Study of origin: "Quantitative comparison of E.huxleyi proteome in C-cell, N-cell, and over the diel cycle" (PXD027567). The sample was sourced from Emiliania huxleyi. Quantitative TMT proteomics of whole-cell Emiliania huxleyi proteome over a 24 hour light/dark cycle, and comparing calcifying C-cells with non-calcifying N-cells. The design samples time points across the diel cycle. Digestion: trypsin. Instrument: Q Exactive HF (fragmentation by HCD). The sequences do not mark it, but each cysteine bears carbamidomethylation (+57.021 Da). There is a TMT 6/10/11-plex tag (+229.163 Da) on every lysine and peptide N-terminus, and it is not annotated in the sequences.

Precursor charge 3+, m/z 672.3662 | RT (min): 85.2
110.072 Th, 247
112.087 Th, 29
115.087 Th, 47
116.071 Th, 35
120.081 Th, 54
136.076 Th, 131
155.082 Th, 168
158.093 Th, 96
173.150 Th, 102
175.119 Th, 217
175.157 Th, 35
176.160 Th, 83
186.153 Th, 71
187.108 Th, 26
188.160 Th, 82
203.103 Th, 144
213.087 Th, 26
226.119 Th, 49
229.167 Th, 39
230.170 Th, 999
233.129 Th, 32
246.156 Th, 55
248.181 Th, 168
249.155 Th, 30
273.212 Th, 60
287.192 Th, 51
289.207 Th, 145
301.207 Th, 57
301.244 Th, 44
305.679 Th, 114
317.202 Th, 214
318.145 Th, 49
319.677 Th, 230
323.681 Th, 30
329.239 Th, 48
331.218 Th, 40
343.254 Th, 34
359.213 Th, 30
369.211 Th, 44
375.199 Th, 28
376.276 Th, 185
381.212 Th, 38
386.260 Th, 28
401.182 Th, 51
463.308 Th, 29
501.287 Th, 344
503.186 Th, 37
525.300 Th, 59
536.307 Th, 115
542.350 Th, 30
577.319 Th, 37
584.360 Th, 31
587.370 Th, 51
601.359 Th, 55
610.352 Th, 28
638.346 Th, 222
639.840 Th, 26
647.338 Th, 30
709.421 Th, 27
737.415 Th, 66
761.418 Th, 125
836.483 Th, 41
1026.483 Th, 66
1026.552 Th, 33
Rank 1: VGDHVVPGYTPQCK - near certain, 99%
Monoisotopic mass: 2014.0712 Da | Error: +2.8 ppm | Share of listed intensity explained: 52% | Bonds covered: 10 of 13 | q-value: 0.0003
Explained peaks: 230.170 is whole tag | 501.287 is b3 | 110.072 is imm H | 319.677 is b4²⁺ | 638.346 is b4 | 376.276 is y1 | 136.076 is imm Y | 761.418 is y4 | 536.307 is y2 | 737.415 is b5 | 318.145 is internal-PGY | 329.239 is b1 | 301.244 is a1 | 369.211 is b5²⁺ | 836.483 is b6 | 381.212 is y4²⁺ | 577.319 is b9²⁺ | 647.338 is y3-NH3 | 610.352 is a4 | 386.260 is b2 | 709.421 is a5 | 639.840 is y9²⁺